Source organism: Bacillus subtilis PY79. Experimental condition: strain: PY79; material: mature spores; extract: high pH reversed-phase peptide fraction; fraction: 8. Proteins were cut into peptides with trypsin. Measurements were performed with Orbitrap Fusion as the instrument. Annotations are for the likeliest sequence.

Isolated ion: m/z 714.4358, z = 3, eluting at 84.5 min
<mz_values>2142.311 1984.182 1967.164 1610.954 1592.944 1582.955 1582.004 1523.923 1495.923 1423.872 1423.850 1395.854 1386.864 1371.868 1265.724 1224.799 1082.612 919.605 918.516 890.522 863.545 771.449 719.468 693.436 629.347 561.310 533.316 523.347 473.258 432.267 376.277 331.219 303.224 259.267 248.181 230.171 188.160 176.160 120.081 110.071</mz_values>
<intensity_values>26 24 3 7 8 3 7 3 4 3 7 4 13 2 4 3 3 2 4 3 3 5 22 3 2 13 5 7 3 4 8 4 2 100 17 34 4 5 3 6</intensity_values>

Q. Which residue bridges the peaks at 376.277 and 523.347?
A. The residue mass of phenylalanine (F) is 147.068, which matches the gap of 147.070.

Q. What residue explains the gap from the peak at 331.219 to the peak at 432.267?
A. A residue mass of 101.048, that of threonine (T), matches the observed gap of 101.048.

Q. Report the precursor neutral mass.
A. It is 2140.286 Da, since (m/z − 1.00728) × 3 gives that value.

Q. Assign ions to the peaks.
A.
  376.277 y1
  523.347 y2
  719.468 y4
  331.219 b1
  432.267 b2
  561.310 b3
  771.449 b5
  918.516 b6
  303.224 a1
  533.316 a3
  890.522 a6
  120.081 immonium F
  230.171 whole tag

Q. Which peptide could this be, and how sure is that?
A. [TMT6plex]-TTEPLFFK[TMT6plex]PVFK[TMT6plex]
Reliability: 0.99

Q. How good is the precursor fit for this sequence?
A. -2.3 ppm, based on a calculated m/z of 714.4374.